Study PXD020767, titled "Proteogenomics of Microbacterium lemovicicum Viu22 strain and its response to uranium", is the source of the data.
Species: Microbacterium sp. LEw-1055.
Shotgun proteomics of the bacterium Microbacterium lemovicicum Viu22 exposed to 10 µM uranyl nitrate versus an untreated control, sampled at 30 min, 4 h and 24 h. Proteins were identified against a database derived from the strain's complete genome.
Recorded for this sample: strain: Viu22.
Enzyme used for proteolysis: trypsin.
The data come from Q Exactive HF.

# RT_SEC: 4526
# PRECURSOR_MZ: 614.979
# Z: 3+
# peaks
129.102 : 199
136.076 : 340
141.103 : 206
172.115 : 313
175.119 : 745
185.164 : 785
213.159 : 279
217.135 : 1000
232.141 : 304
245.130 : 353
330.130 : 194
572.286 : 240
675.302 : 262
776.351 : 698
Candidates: {"LVEEAPAPFLTEEQNR": "90%"}
Molecular formula: C81H127N21O28
Share of listed intensity explained: 73%
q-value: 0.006
Neutral mass: 1841.915 Da
Peak identities: 175.12 y(1), 185.16 a(2), 213.16 b(2), 217.14 internal-PF-CO, 245.13 internal-PF, 330.13 internal-EEA, 675.30 y(5), 776.35 y(6)